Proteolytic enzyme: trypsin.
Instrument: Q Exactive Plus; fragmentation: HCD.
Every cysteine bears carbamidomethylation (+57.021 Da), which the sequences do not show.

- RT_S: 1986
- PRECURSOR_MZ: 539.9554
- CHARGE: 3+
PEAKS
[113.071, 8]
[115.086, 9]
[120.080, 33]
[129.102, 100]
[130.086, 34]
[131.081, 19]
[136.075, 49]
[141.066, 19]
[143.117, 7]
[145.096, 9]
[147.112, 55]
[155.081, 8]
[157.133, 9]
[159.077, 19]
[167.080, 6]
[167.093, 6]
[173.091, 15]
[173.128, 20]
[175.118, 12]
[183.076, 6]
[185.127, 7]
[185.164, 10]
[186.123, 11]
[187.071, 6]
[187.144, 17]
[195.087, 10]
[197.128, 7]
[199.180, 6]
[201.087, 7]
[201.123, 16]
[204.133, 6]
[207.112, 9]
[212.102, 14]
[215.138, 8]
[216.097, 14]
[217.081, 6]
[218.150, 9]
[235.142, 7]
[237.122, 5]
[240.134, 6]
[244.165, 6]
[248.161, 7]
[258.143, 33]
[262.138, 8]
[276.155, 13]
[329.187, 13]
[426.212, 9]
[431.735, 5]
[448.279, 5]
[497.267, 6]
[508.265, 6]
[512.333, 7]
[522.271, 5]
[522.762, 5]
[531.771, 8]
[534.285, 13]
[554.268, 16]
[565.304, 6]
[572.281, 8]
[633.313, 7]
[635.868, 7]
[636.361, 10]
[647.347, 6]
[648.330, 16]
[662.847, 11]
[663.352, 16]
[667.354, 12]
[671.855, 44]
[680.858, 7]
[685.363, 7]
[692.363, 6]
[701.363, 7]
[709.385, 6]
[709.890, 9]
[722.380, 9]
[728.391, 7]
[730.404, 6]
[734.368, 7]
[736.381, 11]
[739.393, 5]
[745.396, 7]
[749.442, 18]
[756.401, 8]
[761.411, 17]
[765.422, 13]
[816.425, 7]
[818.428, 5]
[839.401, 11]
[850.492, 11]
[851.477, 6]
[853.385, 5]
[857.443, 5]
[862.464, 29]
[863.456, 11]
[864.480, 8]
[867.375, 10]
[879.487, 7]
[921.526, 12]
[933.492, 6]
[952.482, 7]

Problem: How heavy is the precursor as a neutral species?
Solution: The m/z less the proton mass (1.00728), all multiplied by 3, is 1616.844 Da.

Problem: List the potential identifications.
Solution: EASRQLATLTRDEK (confidence 0.99)

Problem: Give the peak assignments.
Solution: 147.11 y1; 276.16 y2; 648.33 y5; 761.41 y6; 862.46 y7; 431.74 y7^2+; 933.49 y8; 709.39 y12^2+; 201.09 b2; 572.28 b5; 685.36 b6; 756.40 b7; 857.44 b8; 671.86 b12^2+; 736.38 b13^2+; 129.10 y1-H2O; 130.09 y1-NH3; 258.14 y2-H2O; 183.08 b2-H2O; 426.21 b4-H2O; 554.27 b5-H2O; 667.35 b6-H2O; 662.85 b12-H2O^2+; 663.35 b12-NH3^2+; 173.09 a2; 534.29 prec-NH3^3+; 709.89 y12^2+ isotope

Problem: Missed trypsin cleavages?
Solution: 2 (after R4 and R11).